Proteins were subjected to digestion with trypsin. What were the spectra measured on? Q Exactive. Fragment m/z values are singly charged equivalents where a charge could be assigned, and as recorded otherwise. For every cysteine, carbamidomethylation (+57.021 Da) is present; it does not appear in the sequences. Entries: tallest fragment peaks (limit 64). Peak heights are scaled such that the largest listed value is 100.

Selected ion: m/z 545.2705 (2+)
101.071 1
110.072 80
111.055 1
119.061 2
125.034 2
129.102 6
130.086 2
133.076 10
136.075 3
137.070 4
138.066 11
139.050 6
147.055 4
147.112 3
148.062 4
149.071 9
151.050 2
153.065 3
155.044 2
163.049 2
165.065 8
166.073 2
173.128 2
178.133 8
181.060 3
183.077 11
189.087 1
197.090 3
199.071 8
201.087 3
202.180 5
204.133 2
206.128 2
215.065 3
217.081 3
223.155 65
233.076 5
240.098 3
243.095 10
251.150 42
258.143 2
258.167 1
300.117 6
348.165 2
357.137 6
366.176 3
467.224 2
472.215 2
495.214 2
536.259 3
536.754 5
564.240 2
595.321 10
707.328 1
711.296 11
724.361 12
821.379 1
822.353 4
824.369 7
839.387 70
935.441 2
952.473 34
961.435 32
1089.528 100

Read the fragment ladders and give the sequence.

Precursor: m/z 545.2705; charge: 2+; neutral mass: 1088.526 Da.

Start at 19.018 (water plus a proton) and follow the y series from the C-terminus:
y1 147.112: +128.094 = K
y(n) 595.321: +448.209 = a gap, not read here
y(n) 724.361: +129.040 = E
y(n) 839.387: +115.026 = D
y(n) 952.473: +113.086 = L/I
From the final y ion to the full peptide (MH+): 137.06 = H

Start at 1.007 (a proton) and follow the b series from the N-terminus:
b2 251.150: +250.143 = a gap (could be H + L/I, in either order)
b3 366.176: +115.026 = D
b4 495.214: +129.038 = E

Partial sequence: HLDE[448.209]K. Each L may be isoleucine.

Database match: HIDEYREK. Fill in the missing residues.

Gap 448.209 -> YRE (448.207)
Total: 1088.525 Da calculated, 1088.526 Da from the precursor.

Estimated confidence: 99%
Fragment assignments:
| m/z | ion |
|---|---|
| 147.112 | y1 |
| 595.321 | y4 |
| 724.361 | y5 |
| 839.387 | y6 |
| 952.473 | y7 |
| 251.150 | b2 |
| 366.176 | b3 |
| 495.214 | b4 |
| 472.215 | b7^2 |
| 129.102 | y1-H2O |
| 130.086 | y1-NH3 |
| 258.143 | y2-H2O |
| 707.328 | y5-NH3 |
| 821.379 | y6-H2O |
| 822.353 | y6-NH3 |
| 935.441 | y7-NH3 |
| 348.165 | b3-H2O |
| 223.155 | a2 |
| 467.224 | a4 |
| 536.259 | precursor-H2O^2 |
| 536.754 | precursor-NH3^2 |
| 1089.528 | precursor |
| 564.240 | internal DEYR |
| 110.072 | imm. H |
| 136.075 | imm. Y |